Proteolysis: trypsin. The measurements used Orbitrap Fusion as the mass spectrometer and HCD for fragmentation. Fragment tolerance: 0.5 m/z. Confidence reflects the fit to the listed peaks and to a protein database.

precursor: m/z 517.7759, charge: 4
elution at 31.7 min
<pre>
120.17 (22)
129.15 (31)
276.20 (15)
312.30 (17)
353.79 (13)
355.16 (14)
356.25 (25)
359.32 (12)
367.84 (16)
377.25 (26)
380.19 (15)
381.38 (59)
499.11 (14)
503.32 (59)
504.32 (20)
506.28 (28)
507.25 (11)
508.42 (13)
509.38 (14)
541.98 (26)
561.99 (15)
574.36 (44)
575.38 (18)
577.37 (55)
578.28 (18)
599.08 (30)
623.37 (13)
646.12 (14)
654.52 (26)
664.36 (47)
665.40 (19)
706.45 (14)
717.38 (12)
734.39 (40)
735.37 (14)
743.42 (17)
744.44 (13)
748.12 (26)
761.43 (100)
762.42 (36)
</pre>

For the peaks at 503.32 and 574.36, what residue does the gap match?
The two peaks differ by 71.04; this matches alanine (A), residue mass 71.04.

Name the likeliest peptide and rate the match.
KVQFAPEKPGPQPSAETTR [0.99]

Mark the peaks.
120.17 → immonium F
276.20 → y2
356.25 → b3
377.25 → y3
381.38 → y7²⁺
499.11 → y14³⁺
503.32 → b4
504.32 → b4 isotope
506.28 → y4
507.25 → y4 isotope
541.98 → b10²⁺
561.99 → y11-H2O²⁺
574.36 → b5
575.38 → b5 isotope
577.37 → y5
578.28 → y5 isotope
654.52 → b12²⁺
664.36 → y6
665.40 → y6 isotope
743.42 → y7-H2O
748.12 → y14²⁺
761.43 → y7
762.42 → y7 isotope

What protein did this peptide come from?
Beta-arrestin-2 (ARRB2, P32121), residues 171 to 189.

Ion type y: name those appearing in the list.
y2, y3, y4, y5, y6, y7 and y14.

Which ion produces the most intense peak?
At m/z 761.43 the ion is y7, which denotes the last 7 residues (PSAETTR), charge 1+.